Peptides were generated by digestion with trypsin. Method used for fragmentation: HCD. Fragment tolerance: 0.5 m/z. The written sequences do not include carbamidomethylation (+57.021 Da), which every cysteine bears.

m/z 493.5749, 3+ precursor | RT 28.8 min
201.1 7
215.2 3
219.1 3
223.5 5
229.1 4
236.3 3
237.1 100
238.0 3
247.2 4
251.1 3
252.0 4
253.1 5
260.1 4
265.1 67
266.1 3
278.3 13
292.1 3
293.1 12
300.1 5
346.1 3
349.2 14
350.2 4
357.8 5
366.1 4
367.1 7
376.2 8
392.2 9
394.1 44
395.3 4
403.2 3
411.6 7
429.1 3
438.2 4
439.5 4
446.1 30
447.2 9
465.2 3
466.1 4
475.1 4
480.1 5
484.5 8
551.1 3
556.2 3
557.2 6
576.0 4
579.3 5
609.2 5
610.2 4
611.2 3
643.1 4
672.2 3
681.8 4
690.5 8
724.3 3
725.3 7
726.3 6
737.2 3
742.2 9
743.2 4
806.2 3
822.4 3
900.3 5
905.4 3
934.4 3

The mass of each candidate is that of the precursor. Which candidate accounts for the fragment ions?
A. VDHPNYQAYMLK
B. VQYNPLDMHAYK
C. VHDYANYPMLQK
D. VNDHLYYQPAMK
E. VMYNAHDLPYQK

It's D: VNDHLYYQPAMK. The number of matched b and y ions is 5 for A, 3 for B, 5 for C, 12 for D and 5 for E.

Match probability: 0.99
Identified fragments:
m/z 278.3: y2
m/z 349.2: y3
m/z 350.2: y3 isotope
m/z 446.1: y4
m/z 447.2: y4 isotope
m/z 466.1: b4
m/z 579.3: b5
m/z 737.2: y6
m/z 742.2: b6
m/z 743.2: b6 isotope
m/z 900.3: y7
m/z 905.4: b7